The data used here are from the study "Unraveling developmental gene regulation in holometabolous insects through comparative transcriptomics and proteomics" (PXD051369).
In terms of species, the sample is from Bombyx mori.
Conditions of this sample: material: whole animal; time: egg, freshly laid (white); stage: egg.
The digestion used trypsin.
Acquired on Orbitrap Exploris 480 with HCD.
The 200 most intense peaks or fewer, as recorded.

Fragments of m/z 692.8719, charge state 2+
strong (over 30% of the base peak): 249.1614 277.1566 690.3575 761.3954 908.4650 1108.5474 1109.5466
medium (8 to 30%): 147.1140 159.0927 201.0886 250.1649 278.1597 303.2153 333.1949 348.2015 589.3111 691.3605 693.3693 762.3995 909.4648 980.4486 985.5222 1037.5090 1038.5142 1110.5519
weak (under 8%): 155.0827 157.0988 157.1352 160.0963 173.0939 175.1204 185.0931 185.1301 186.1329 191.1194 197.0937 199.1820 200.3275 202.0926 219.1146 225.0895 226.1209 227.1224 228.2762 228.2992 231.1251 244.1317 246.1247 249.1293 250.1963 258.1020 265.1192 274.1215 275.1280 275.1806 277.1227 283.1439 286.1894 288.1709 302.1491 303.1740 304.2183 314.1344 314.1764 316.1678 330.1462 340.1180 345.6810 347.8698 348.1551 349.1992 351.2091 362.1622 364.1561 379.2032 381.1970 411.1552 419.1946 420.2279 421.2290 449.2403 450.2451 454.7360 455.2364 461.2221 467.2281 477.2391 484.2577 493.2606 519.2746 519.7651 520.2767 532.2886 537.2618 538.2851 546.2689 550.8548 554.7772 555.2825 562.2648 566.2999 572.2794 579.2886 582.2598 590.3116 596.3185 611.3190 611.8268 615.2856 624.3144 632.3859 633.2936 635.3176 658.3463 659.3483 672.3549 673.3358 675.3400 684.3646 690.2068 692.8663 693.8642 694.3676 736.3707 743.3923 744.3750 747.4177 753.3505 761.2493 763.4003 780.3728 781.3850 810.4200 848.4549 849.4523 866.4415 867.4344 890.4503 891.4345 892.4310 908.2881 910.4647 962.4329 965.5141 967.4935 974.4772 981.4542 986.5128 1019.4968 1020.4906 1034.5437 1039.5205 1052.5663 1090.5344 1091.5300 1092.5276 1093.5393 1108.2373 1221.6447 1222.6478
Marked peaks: y1 +K = 147.1140 | y2 +W = 333.1949 | y3 +S = 420.2279 | y5 +LV = 632.3859 | y6 +D = 747.4177 | y7 +T = 848.4549 | y8 +H = 985.5222 | y8^2 = 493.2606 | b2 +GV = 157.0988 | b7 = 753.3505 | b8 +L = 866.4415 | b9 +V = 965.5141 | b10 +S = 1052.5663 | y2-17 = 316.1678 | y8-18 = 967.4935 | y8-18^2 = 484.2577 | b5-18 = 519.2746 | b10-18 = 1034.5437 | a3 = 244.1317 | precursor-17^2 = 684.3646 | precursor^2 = 692.8663 | imm W = 159.0927 | imm W isotope = 160.0963 | y3 isotope = 421.2290 | b5-18 isotope = 520.2767 | y7 isotope = 849.4523
Possible peptides:
- GVDKHTDLVSWK (medium, 70%)